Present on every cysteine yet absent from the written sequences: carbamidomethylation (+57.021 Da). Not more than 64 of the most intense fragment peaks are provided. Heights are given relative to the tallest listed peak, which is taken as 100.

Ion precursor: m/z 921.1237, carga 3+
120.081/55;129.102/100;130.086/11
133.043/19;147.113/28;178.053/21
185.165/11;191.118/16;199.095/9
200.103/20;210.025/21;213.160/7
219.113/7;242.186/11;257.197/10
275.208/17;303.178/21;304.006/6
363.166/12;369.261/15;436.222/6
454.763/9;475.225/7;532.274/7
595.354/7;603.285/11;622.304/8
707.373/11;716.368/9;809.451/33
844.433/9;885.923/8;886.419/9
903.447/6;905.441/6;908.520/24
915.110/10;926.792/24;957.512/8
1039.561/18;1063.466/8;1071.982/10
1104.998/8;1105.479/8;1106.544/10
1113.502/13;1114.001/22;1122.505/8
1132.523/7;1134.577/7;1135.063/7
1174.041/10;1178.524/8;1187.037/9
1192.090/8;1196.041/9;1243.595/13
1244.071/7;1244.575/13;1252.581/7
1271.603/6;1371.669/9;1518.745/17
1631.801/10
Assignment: no peptide assigned
Observed mass: 2760.349 Da

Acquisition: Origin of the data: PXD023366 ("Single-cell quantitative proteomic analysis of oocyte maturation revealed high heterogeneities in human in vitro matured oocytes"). Species: Homo sapiens. Experimental condition: material: oocyte (single cell); time: metaphase II; treatment: in vivo maturation. The protease used was trypsin. Data were collected with HCD fragmentation on Q Exactive HF.